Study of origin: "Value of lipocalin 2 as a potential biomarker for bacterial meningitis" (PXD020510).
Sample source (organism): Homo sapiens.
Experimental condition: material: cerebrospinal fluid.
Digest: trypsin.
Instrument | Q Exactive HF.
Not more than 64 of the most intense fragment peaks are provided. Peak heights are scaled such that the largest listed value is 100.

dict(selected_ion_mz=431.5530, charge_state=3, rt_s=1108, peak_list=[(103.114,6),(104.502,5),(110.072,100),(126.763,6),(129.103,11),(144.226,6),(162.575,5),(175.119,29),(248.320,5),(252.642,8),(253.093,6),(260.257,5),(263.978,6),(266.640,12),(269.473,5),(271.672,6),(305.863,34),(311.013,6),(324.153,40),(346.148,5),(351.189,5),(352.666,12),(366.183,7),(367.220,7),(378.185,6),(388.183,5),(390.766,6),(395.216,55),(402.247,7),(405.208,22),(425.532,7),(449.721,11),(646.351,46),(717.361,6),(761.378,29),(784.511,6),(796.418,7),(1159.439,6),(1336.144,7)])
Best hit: RTHHDGAITER
How sure: 0.99
Molecular formula: C52H85N21O18 | Calculated monoisotopic mass: 1291.6381 Da | Precursor mass error: -0.8 ppm | Share of listed intensity explained: 68% | Bond coverage: 7 of 10 | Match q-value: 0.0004 | Protein match: Complement factor D (CFD, P00746) | Precursor neutral mass: 1291.637 Da | Order not fixed by the main ion series: R1-H3, T9-E10
Annotated peaks: imm H at 110.072, y1 at 175.119, internal-HD at 253.093, b4^2 at 266.640, b5^2 at 324.153, b6^2 at 352.666, a3 at 367.220, b3-NH3 at 378.185, b7^2 at 388.183, b3 at 395.216, y3 at 405.208, y8^2 at 449.721, y6 at 646.351, y7 at 761.378